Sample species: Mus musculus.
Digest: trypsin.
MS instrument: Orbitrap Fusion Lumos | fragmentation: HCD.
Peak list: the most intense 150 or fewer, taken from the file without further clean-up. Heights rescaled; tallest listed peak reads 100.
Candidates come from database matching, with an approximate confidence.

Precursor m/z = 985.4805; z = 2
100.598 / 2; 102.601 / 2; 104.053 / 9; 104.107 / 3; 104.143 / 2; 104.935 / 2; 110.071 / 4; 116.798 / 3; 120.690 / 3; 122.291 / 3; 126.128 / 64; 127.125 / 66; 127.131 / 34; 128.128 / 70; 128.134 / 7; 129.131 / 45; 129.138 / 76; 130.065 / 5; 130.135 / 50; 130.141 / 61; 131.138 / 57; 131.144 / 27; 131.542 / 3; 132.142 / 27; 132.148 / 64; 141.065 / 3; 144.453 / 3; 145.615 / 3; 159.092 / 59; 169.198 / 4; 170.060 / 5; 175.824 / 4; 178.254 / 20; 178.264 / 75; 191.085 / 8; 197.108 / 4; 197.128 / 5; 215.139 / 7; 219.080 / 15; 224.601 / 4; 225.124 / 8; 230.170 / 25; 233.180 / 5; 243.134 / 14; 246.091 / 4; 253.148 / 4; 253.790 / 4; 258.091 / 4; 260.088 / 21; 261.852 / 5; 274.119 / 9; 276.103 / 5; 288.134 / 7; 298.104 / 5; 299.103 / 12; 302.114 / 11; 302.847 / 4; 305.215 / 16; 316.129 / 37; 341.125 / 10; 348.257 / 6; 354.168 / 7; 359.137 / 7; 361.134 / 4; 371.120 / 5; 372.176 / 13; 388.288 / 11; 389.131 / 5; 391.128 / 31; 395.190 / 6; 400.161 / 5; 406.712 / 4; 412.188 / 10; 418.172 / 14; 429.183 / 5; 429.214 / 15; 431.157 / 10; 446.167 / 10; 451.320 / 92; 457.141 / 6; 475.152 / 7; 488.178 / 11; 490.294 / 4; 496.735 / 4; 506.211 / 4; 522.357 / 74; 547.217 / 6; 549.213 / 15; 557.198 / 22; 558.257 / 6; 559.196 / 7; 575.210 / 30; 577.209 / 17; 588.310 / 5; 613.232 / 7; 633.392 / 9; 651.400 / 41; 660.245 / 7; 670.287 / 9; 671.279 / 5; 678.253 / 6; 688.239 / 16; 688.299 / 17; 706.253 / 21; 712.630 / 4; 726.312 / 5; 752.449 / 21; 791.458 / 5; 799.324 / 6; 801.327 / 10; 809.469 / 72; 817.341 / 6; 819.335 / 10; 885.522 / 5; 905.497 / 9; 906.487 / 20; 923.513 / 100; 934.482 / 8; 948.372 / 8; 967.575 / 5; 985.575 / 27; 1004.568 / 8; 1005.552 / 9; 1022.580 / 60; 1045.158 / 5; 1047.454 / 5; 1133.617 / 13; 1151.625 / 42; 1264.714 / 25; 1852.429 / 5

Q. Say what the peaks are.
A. 104.053 [imm(M)], 126.128 [reporter], 127.125 [reporter], 127.131 [reporter], 128.128 [reporter], 128.134 [reporter], 129.131 [reporter], 129.138 [reporter], 130.135 [reporter], 130.141 [reporter], 131.138 [reporter], 131.144 [reporter], 132.142 [reporter], 132.148 [reporter], 159.092 [imm(W)], 191.085 [a2], 215.139 [EL-28 internal], 219.080 [b2], 225.124 [EL-18 internal], 243.134 [EL internal], 258.091 [b3-18], 260.088 [SGD internal], 274.119 [DW-28 internal], 276.103 [b3], 288.134 [WE-28 internal], 302.114 [DW internal], 305.215 [tag ion], 316.129 [WE internal], 354.168 [ELE-18 internal], 359.137 [GDW internal], 372.176 [ELE internal], 391.128 [b4], 429.214 [WEL internal], 431.157 [DWE internal], 446.167 [SGDW internal], 451.320 [y1], 488.178 [GDWE internal], 522.357 [y2], 549.213 [a5], 558.257 [WELE internal], 559.196 [b5-18], 577.209 [b5], 633.392 [y3-18], 651.400 [y3], 678.253 [a6], 688.239 [b6-18], 706.253 [b6], 752.449 [y4], 791.458 [y5-18], 801.327 [b7-18], 809.469 [y5], 819.335 [b7], 905.497 [y6-18], 906.487 [y6-17], 923.513 [y6], 948.372 [b8], 1004.568 [y7-18], 1005.552 [y7-17], 1022.580 [y7], 1047.454 [b9], 1133.617 [y8-18], 1151.625 [y8], 1264.714 [y9]

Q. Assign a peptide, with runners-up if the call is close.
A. MSGDWELEVNGTEAK[TMTpro] (0.99)

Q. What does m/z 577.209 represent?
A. You are looking at b5 at m/z 577.209, which corresponds to the first 5 residues (MSGDW), charge 1+.

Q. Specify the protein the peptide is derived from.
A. Complement component 1 Q subcomponent-binding protein, mitochondrial (C1qbp, O35658), residues 102 to 116.

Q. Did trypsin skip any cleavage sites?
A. None.

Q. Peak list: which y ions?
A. y1, y2, y3, y4, y5, y6, y7, y8 and y9.